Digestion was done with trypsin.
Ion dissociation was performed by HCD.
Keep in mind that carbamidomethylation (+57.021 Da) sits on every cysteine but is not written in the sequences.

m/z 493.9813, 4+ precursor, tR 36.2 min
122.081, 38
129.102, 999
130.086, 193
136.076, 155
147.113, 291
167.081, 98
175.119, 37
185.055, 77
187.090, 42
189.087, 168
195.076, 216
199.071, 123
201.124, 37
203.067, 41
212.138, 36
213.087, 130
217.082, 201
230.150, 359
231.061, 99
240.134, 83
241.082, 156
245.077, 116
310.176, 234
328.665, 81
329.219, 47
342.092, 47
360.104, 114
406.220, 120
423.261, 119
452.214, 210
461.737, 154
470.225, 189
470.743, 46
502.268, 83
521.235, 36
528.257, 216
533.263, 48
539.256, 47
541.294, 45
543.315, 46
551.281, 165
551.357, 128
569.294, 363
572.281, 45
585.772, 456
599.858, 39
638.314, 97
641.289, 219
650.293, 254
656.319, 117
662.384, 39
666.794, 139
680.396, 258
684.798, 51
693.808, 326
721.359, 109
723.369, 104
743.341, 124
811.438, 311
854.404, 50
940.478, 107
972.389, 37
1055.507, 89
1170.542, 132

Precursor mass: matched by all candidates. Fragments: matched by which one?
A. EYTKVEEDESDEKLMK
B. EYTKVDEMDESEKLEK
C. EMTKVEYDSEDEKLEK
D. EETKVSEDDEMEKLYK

Answer D: EETKVSEDDEMEKLYK. Count the b and y ions that match: 1 for A, 1 for B, 1 for C and 17 for D.

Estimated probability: 0.99
Identified fragments:
| m/z | ion |
|---|---|
| 129.10 | y1-H2O |
| 585.77 | y9++ |
| 569.29 | b5-H2O |
| 230.15 | internal-TK |
| 693.81 | y11++ |
| 811.44 | y6 |
| 147.11 | y1 |
| 680.40 | y5 |
| 650.29 | y10++ |
| 310.18 | y2 |
| 641.29 | y10-H2O++ |
| 528.26 | y8++ |
| 217.08 | internal-SE |
| 130.09 | y1-NH3 |
| 470.23 | b4-H2O |
| 189.09 | internal-SE-CO |
| 241.08 | b2-H2O |
| 136.08 | imm Y |
| 461.74 | y7-H2O++ |
| 1170.54 | y9 |
| 551.36 | y4 |
| 743.34 | y12++ |
| 199.07 | internal-SE-H2O |
| 406.22 | y6++ |
| 423.26 | y3 |
| 656.32 | b6-H2O |
| 245.08 | internal-ED |
| 360.10 | internal-EDD |
| 940.48 | y7 |
| 231.06 | internal-DD |
| 1055.51 | y8 |
| 502.27 | internal-MEKL |
| 328.67 | b6-H2O++ |
| 684.80 | y11-H2O++ |
| 329.22 | internal-TKV |
| 342.09 | internal-EDD-H2O |
| 470.74 | y7++ |
| 572.28 | y14+++ |
| 203.07 | internal-DD-CO |
| 662.38 | y5-H2O |
| 212.14 | internal-TK-H2O |